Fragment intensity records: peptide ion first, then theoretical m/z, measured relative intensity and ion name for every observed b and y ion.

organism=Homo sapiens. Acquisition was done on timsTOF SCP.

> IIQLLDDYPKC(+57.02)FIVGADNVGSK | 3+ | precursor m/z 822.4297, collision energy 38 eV
	(227.175;96) = b_2
	(234.145;51) = y_2
	(291.166;64) = y_3
	(355.234;94) = b_3
	(390.235;59) = y_4
	(423.719;69) = y_9++
	(468.318;91) = b_4
	(504.278;48) = y_5
	(581.402;9) = b_5
	(619.305;26) = y_6
	(633.811;25) = y_12++
	(680.352;56) = b_11++
	(690.342;38) = y_7
	(696.429;98) = b_6
	(746.385;89) = y_14++
	(747.363;89) = y_8
	(753.887;59) = b_12++
	(811.456;55) = b_7
	(827.917;100) = y_15++
	(846.432;57) = y_9
	(959.516;59) = y_10
	(981.506;96) = b_17++
	(999.485;84) = y_18++
	(1056.027;23) = y_19++
	(1106.584;12) = y_11
	(1120.057;48) = y_20++
	(1266.615;9) = y_12

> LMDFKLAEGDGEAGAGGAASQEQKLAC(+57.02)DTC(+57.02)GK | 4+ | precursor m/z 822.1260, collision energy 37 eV
	(245.132;67) = b_2
	(360.159;55) = b_3
	(364.165;54) = y_3
	(410.225;100) = b_7++
	(465.213;35) = y_4
	(503.257;58) = b_9++
	(507.227;36) = b_4
	(560.771;75) = b_10++
	(580.240;18) = y_5
	(589.282;31) = b_11++
	(635.322;7) = b_5
	(653.803;45) = b_12++
	(655.297;70) = y_11++
	(689.321;54) = b_13++
	(717.832;43) = b_14++
	(740.270;36) = y_6
	(748.406;29) = b_6
	(753.351;60) = b_15++
	(762.843;22) = y_13++
	(798.361;85) = y_14++
	(810.372;47) = b_17++
	(811.307;35) = y_7
	(819.443;74) = b_7
	(833.880;44) = y_15++
	(845.891;32) = b_18++
	(862.391;55) = y_16++
	(890.901;39) = y_17++
	(924.391;24) = y_8
	(926.420;38) = y_18++
	(948.486;51) = b_8
	(954.931;36) = y_19++
	(990.449;43) = y_20++
	(1005.507;26) = b_9
	(1053.476;15) = b_22++
	(1120.534;28) = b_10
	(1177.556;33) = b_11
	(1180.545;27) = y_10

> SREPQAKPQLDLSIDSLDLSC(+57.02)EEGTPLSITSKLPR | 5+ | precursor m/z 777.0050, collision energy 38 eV
	(244.140;30) = b_2
	(272.172;100) = y_2
	(373.183;66) = b_3
	(385.256;65) = y_3
	(399.217;59) = b_7++
	(451.277;62) = y_8++
	(511.773;67) = b_9++
	(513.351;68) = y_4
	(556.345;97) = y_10++
	(568.315;67) = b_10++
	(598.294;50) = b_5
	(600.383;13) = y_5
	(606.869;51) = y_11++
	(625.828;42) = b_11++
	(635.380;71) = y_12++
	(669.331;30) = b_6
	(682.370;10) = b_12++
	(699.901;76) = y_13++
	(701.430;49) = y_6
	(725.886;60) = b_13++
	(764.422;97) = y_14++
	(782.428;42) = b_14++
	(797.426;80) = b_7
	(814.515;38) = y_7
	(839.942;23) = b_15++
	(844.438;52) = y_15++
	(883.458;59) = b_16++
	(887.954;49) = y_16++
	(901.547;52) = y_8
	(944.496;37) = y_17++
	(997.513;57) = b_18++
	(1002.009;32) = y_18++
	(1022.538;28) = b_9
	(1111.683;38) = y_10

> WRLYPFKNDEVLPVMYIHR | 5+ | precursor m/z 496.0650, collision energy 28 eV
	(312.178;44) = y_2
	(343.188;16) = b_2
	(358.698;52) = b_5++
	(360.187;75) = y_5++
	(409.721;65) = y_6++
	(425.262;74) = y_3
	(456.272;62) = b_3
	(458.247;78) = y_7++
	(496.279;71) = b_7++
	(553.301;69) = b_8++
	(588.325;100) = y_4
	(610.814;42) = b_9++
	(619.335;43) = b_4
	(675.336;49) = b_10++
	(716.388;39) = b_5
	(719.366;73) = y_5
	(724.870;41) = b_11++
	(818.434;59) = y_6
	(863.456;35) = b_6
	(915.487;28) = y_7
	(991.551;21) = b_7

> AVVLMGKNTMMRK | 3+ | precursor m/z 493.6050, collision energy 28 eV
	(270.181;46) = b_3
	(283.151;8) = y_4++
	(434.254;15) = y_3
	(454.744;44) = y_7++
	(483.255;53) = y_8++
	(523.280;34) = b_10++
	(548.775;68) = y_9++
	(565.295;43) = y_4
	(605.317;100) = y_10++
	(654.851;46) = y_11++
	(666.343;53) = y_5
	(704.385;46) = y_12++
	(780.385;47) = y_6
	(908.480;37) = y_7
	(965.502;28) = y_8

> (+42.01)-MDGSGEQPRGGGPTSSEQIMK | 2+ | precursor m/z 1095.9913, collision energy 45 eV
	(278.153;88) = y_2
	(289.085;100) = b_2
	(391.237;13) = y_3
	(490.160;46) = b_5
	(619.203;68) = b_6
	(648.339;55) = y_5

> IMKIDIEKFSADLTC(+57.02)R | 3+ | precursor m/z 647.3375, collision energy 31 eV
	(245.132;76) = b_2
	(373.227;41) = b_3
	(436.197;65) = y_3
	(486.311;89) = b_4
	(549.274;53) = y_9++
	(549.281;100) = y_4
	(601.338;28) = b_5
	(603.334;34) = b_10++
	(613.795;47) = y_10++
	(664.308;57) = y_5
	(670.337;50) = y_11++
	(696.366;30) = b_12++
	(714.422;41) = b_6
	(727.851;69) = y_12++
	(735.345;33) = y_6
	(784.393;48) = y_13++
	(822.377;61) = y_7
	(843.464;47) = b_7
	(848.440;72) = y_14++
	(883.447;40) = b_15++
	(913.961;80) = y_15++
	(969.446;29) = y_8
	(971.559;42) = b_8
	(1097.541;20) = y_9
	(1226.583;25) = y_10

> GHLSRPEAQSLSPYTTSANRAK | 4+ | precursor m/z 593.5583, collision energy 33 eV
	(308.172;19) = b_3
	(323.685;91) = y_6++
	(374.209;100) = y_7++
	(488.294;29) = y_4
	(488.752;84) = b_9++
	(532.268;60) = b_10++
	(551.305;35) = b_5
	(559.331;27) = y_5
	(588.810;68) = b_11++
	(632.326;58) = b_12++
	(646.363;31) = y_6
	(648.358;53) = b_6
	(747.411;80) = y_7
	(762.394;28) = y_14++
	(777.400;36) = b_7
	(848.437;32) = b_8
	(848.458;64) = y_8
	(1011.522;27) = y_9
	(1063.528;7) = b_10

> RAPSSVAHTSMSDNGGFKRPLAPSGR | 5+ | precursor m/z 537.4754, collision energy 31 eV
	(403.717;100) = b_8++
	(416.225;43) = y_4
	(427.254;60) = y_8++
	(454.241;25) = b_9++
	(487.262;17) = y_5
	(499.262;40) = b_5
	(564.835;16) = y_10++
	(593.346;51) = y_11++
	(598.331;13) = b_6
	(600.346;33) = y_6
	(606.793;40) = b_12++
	(621.857;47) = y_12++
	(664.307;35) = b_13++
	(669.368;61) = b_7
	(697.399;27) = y_7
	(806.427;26) = b_8

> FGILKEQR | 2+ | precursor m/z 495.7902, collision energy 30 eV
	(303.178;37) = y_2
	(318.181;3) = b_3
	(431.265;28) = b_4
	(432.220;55) = y_3
	(560.315;13) = y_4
	(673.399;100) = y_5
	(786.483;17) = y_6
	(843.505;29) = y_7

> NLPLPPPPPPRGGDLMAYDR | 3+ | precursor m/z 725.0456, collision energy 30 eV
	(325.187;59) = b_3
	(438.271;44) = b_4
	(535.324;35) = b_5
	(674.327;59) = y_12++
	(722.854;11) = y_13++
	(768.371;24) = y_6
	(771.380;57) = y_14++
	(819.906;62) = y_15++
	(868.433;100) = y_16++
	(924.975;29) = y_17++
	(973.501;26) = y_18++

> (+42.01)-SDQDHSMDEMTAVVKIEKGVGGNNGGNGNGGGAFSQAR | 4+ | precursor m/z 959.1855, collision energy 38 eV
	(246.156;16) = y_2
	(304.661;97) = y_5++
	(374.215;39) = y_3
	(461.247;47) = y_4
	(479.664;36) = b_8++
	(488.162;26) = b_4
	(568.266;43) = y_12++
	(608.315;47) = y_5
	(609.706;45) = b_10++
	(625.221;32) = b_5
	(660.229;34) = b_11++
	(679.352;7) = y_6
	(682.309;32) = y_15++
	(695.748;32) = b_12++
	(712.253;22) = b_6
	(736.374;32) = y_7
	(745.282;28) = b_13++
	(767.841;39) = y_17++
	(793.395;44) = y_8
	(794.816;37) = b_14++
	(843.294;30) = b_7
	(850.417;100) = y_9
	(915.406;27) = b_16++
	(938.444;6) = y_21++
	(958.321;23) = b_8
	(964.460;24) = y_10
	(979.927;50) = b_17++
	(1021.481;41) = y_11
	(1043.975;39) = b_18++
	(1059.507;50) = y_23++
	(1087.363;14) = b_9
	(1122.020;27) = b_20++
	(1123.555;17) = y_24++
	(1135.524;32) = y_12
	(1218.404;16) = b_10
	(1249.567;6) = y_14

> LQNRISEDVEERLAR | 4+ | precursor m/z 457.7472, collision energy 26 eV
	(242.150;24) = b_2
	(246.156;9) = y_2
	(322.696;73) = y_5++
	(359.240;32) = y_3
	(387.217;22) = y_6++
	(436.751;100) = y_7++
	(478.743;24) = b_8++
	(494.265;59) = y_8++
	(512.294;22) = b_4
	(528.278;3) = b_9++
	(558.786;29) = y_9++
	(602.302;21) = y_10++
	(644.384;15) = y_5
	(658.844;23) = y_11++
	(712.410;16) = b_6